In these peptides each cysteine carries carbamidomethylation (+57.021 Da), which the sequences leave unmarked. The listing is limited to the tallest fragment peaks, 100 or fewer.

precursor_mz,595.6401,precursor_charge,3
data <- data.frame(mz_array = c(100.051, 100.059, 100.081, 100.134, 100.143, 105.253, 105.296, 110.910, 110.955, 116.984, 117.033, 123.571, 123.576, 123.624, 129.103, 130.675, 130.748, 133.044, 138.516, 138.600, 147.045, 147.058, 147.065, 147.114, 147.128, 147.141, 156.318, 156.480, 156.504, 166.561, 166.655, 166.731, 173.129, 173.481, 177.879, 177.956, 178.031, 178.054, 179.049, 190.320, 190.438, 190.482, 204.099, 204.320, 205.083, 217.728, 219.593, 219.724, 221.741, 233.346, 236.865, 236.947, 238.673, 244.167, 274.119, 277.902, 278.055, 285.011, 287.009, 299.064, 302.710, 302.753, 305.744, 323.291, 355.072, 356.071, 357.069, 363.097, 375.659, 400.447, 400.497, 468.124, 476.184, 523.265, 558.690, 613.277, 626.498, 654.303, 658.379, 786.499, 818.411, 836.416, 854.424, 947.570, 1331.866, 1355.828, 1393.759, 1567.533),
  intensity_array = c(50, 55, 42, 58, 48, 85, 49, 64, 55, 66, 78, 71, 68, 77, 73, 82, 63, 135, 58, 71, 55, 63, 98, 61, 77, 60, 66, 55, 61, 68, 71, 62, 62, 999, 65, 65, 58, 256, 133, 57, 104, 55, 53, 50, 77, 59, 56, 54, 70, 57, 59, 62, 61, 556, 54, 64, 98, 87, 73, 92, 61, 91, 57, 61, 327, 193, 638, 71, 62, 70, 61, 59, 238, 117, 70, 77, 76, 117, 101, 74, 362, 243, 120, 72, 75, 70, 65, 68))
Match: VANHTMLSICSDIVPK
Match confidence: very likely, 90%
Other candidates: nothing close
PTMs: only the fixed ones
Calculated monoisotopic mass: 1783.8961 Da
Precursor error: +1.3 ppm
Explained intensity: 20%
Cleavages seen: 7 of 15
From protein: Periplasmic [NiFe] hydrogenase small subunit 1 (hynB1, Q06173)
Residues: 139-154
Measured neutral mass: 1783.898 Da
Residues whose order the peaks leave open: V1-T5, L7-S8, S11-V14
Peaks accounted for: [(129.103, "y1-H2O"), (133.044, "C(cam) immonium"), (147.114, "y1"), (244.167, "y2"), (523.265, "b5"), (654.303, "b6"), (658.379, "y6"), (818.411, "y7"), (836.416, "b8-H2O"), (854.424, "b8")]

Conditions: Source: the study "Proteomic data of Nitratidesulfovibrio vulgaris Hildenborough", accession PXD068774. The biological material was derived from Nitratidesulfovibrio vulgaris str. Hildenborough. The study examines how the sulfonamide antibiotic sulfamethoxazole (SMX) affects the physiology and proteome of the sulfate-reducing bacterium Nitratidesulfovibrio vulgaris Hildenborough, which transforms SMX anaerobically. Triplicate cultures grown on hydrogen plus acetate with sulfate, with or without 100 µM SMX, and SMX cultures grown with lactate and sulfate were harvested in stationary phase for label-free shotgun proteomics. Experimental condition: strain: Hildenborough DSM 644; material: whole cell pellet; treatment: no sulfamethoxazole; dose: 0 µM; medium: hydrogen, acetate, sulfate; time: day 31, late stationary phase; extract: tryptic digest of crude extract. Cleaved with trypsin. The fragmentation method was HCD, and the measurements were made on Orbitrap Fusion.